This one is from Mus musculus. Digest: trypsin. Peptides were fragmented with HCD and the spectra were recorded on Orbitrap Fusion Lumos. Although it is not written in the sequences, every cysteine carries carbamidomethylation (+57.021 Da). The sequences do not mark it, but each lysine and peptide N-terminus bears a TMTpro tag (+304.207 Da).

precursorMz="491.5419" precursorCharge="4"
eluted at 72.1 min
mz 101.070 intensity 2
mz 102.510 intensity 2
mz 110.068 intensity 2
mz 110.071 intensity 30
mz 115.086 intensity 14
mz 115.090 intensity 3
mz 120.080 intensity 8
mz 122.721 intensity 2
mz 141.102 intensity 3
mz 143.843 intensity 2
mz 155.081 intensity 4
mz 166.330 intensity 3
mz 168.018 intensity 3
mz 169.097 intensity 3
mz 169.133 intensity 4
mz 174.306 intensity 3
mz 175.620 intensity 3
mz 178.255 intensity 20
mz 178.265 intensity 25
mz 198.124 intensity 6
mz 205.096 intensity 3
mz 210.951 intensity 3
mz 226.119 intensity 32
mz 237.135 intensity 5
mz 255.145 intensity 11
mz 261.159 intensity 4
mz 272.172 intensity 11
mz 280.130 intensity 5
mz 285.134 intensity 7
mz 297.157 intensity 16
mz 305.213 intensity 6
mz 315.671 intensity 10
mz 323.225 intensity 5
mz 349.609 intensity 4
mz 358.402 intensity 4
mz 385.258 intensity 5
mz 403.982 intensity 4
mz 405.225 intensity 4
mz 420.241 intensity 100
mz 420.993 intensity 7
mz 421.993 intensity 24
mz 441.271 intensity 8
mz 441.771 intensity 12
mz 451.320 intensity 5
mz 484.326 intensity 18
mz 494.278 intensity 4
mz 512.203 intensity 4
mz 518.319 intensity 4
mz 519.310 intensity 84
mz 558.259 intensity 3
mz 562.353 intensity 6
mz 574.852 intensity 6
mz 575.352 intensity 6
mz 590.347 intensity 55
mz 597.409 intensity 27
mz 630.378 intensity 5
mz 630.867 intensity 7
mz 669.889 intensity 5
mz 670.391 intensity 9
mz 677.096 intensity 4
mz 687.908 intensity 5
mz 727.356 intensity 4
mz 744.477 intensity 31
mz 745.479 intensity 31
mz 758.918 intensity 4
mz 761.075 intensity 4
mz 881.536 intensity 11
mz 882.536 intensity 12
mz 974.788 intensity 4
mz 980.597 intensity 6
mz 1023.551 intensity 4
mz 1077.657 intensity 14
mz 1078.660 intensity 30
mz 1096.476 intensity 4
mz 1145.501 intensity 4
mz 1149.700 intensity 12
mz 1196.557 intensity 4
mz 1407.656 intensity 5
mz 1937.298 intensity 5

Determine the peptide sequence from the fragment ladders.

The precursor is at m/z 491.5419, its charge is 4+, and its neutral mass is 1962.138 Da.

y ladder (C-terminus first), start = water + proton (19.018):
y2 272.172: +253.154 = possibly P + R (order not shown)
y3 385.258: +113.086 = L/I
y4 484.326: +99.068 = V
y5 597.409: +113.083 = L/I
y6 744.477: +147.068 = F
y7 881.536: +137.059 = H
y8 980.597: +99.061 = V
y9 1077.657: +97.060 = P
What remains between the final y ion and the whole peptide (MH+)? 885.49 = a gap, not read here

b fragments, read from the N-terminus, starting with one proton (1.007):
b1 420.241: +419.234 = D with the terminal +304.21
b2 519.310: +99.069 = V
b3 590.347: +71.037 = A

Across the two ladders, b 590.347 to the complement of y 1077.657: 296.15 = a gap, not read here

These steps get as far as DVA(296.15 Da)PVHFLVL(253.154 Da), leaving the gaps open. Any L could be I.

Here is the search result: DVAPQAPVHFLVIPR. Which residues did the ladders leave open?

Gap 296.15 -> PQA (296.148)
Gap 253.154 -> PR (253.154)
Whole peptide: calculated 1962.138 Da, measured 1962.138.

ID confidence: 0.99
Peak assignments:
ion	m/z
b1	420.241
b2	519.310
b3	590.347
int. PQ	226.119
y6	744.477
H immonium	110.071
y5	597.409
y4	484.326
int. APQ	297.157
y9	1077.657
y7 M+1	882.536
y2-NH3	255.145
y7	881.536
y2	272.172
F immonium	120.080
y7(2+)	441.271
int. HF	285.134
y10(2+) M+1	575.352
y10(2+)	574.852
a3	562.353
y8	980.597
int. PQ-CO	198.124
cleaved tag	305.213
y3	385.258
int. VH	237.135
int. FL	261.159
int. APVH	405.225
int. AP-CO	141.102
int. AP	169.097
Q immonium	101.070